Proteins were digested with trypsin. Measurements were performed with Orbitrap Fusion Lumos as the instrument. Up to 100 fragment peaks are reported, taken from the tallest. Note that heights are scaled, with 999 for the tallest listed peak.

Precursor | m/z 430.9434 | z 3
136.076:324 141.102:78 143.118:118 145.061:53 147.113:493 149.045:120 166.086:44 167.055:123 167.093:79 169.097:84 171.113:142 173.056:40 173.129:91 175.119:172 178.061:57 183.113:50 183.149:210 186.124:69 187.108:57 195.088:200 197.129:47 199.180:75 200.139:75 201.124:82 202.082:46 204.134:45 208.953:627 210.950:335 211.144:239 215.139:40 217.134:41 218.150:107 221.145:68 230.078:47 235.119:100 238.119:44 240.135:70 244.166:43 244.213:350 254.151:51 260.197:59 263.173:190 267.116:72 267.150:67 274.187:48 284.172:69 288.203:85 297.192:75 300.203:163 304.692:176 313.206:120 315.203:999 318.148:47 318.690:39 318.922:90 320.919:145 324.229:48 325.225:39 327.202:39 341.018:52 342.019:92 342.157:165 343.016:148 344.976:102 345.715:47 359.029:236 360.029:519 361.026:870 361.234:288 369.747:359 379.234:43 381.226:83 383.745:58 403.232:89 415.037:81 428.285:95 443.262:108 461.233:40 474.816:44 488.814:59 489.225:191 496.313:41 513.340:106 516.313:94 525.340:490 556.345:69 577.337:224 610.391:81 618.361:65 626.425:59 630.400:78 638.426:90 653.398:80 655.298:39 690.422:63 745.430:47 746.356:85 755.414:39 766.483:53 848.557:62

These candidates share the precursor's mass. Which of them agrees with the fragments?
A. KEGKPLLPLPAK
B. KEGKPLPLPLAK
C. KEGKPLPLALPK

A
Matched b and y ions per candidate: 14 for A, 8 for B and 8 for C.

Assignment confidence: 99%
Marked peaks:
y1: 147.113
y2: 218.150
y3: 315.203
y4: 428.285
y5: 525.340
y5 2+: 263.173
y6: 638.426
y8: 848.557
b4: 443.262
b6: 653.398
b6 2+: 327.202
b7: 766.483
b7 2+: 383.745
b9 2+: 488.814
y2-H2O: 200.139
y2-NH3: 201.124
y3-H2O: 297.192
b2-H2O: 240.135
b6-NH3 2+: 318.690
int(PLL): 324.229
int(PLPA): 379.234